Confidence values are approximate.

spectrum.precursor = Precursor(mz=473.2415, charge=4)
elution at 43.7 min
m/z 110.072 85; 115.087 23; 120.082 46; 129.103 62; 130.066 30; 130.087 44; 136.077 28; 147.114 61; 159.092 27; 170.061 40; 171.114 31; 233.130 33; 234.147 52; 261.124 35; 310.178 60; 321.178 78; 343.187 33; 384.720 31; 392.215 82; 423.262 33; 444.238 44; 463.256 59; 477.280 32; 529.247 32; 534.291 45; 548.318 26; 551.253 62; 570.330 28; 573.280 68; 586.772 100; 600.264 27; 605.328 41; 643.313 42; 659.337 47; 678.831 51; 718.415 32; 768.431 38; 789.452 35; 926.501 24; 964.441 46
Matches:
1. RWETPYMHALAAAASSK | 98%
Molecular formula: C84H128N24O24S | Precursor mass error: +6.1 ppm | Intensity explained: 75% | Bond coverage: 12 of 16 | Protein match: Guanidinoacetate N-methyltransferase (GAMT, Q14353) | Stretches of unproven order: R1-W2, E3-T4, P5-M7
Peak assignments:
* 110.072 = H immonium
* 129.103 = y_1-H2O
* 130.087 = y_1-NH3
* 136.077 = Y immonium
* 147.114 = y_1
* 159.092 = W immonium
* 233.130 = internal-PY-CO
* 234.147 = y_2
* 261.124 = internal-PY
* 321.178 = y_3
* 343.187 = b_2
* 392.215 = y_4
* 444.238 = a_3
* 463.256 = y_5
* 534.291 = y_6
* 551.253 = b_8^2+
* 573.280 = b_4
* 586.772 = b_9^2+
* 600.264 = internal-PYMHA
* 605.328 = y_7
* 643.313 = b_10^2+
* 659.337 = y_13^2+
* 678.831 = b_11^2+
* 718.415 = y_8
* 789.452 = y_9
* 926.501 = y_10
* 964.441 = b_7

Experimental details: The sample analysed here came from Homo sapiens. Acquired with HCD fragmentation.